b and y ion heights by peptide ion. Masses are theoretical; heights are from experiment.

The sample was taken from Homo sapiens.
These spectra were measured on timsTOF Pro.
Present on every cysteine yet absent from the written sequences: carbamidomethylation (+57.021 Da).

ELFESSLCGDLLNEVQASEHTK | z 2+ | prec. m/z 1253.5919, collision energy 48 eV
[514.262, 67] "y4";
[519.245, 68] "b4";
[601.294, 100] "y5";
[672.331, 58] "y6";
[693.309, 85] "b6";
[800.390, 89] "y7";
[899.458, 51] "y8";
[966.424, 36] "b8";
[1023.445, 76] "b9";
[1142.544, 72] "y10";
[1255.628, 44] "y11";
[1700.791, 51] "y15"

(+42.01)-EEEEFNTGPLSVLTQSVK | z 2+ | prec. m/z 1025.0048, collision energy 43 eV
[246.181, 47] "y2";
[301.103, 50] "b2";
[430.146, 81] "b3";
[461.272, 19] "y4";
[559.188, 76] "b4";
[562.320, 44] "y5";
[675.404, 100] "y6";
[706.257, 7] "b5";
[774.472, 16] "y7";
[820.300, 8] "b6";
[861.504, 19] "y8";
[921.347, 21] "b7";
[978.369, 29] "b8";
[1071.641, 23] "y10";
[1128.662, 27] "y11";
[1188.505, 30] "b10";
[1229.710, 24] "y12";
[1343.753, 41] "y13";
[1490.821, 30] "y14";
[1588.738, 9] "b14"

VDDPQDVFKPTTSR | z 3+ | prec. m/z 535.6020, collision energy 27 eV
[330.130, 46] "b3";
[363.199, 36] "y3";
[464.246, 34] "y4";
[468.269, 42] "y8^2";
[525.783, 57] "y9^2";
[555.241, 66] "b5";
[561.299, 100] "y5";
[589.812, 53] "y10^2";
[638.338, 85] "y11^2";
[670.268, 24] "b6";
[689.394, 87] "y6";
[695.852, 63] "y12^2";
[753.365, 65] "y13^2";
[836.462, 20] "y7";
[935.531, 42] "y8";
[1050.558, 32] "y9"